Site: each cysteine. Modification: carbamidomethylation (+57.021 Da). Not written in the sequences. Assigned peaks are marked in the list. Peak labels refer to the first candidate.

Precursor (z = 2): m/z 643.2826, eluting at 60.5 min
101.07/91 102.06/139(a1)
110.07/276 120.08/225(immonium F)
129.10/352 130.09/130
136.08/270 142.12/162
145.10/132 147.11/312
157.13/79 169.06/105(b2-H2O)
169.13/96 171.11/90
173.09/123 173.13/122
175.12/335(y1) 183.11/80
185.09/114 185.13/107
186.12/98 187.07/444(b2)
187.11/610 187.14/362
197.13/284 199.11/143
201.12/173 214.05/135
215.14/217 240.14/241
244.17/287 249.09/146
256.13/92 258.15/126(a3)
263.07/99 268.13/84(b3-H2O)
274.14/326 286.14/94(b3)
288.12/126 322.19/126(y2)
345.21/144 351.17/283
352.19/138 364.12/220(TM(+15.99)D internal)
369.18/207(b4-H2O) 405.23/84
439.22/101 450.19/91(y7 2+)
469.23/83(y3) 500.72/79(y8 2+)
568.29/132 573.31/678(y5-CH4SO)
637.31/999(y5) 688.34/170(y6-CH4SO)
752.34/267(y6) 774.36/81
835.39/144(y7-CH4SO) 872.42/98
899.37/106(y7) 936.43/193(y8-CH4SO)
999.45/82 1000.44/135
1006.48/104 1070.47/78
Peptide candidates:
1) EGVTM(+15.99)DPAM(+15.99)FR | 99%
Modified residues: oxidation on M5 and oxidation on M9 | Theoretical neutral mass: 1284.5479 Da | Backbone bonds with an ion: 8 of 10 | Protein match: NADH dehydrogenase [ubiquinone] 1 beta subcomplex subunit 4 (nuo-6, Q23098) | Protein positions: 82-92 | Organism: Caenorhabditis elegans | Stretches of unproven order: E1-G2, P7-A8

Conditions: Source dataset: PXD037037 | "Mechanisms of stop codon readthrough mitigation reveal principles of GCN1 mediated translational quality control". Species listed for the study: Caenorhabditis elegans and Homo sapiens. enzyme=trypsin. Instrument used: Q Exactive HF. Fragmentation used: HCD.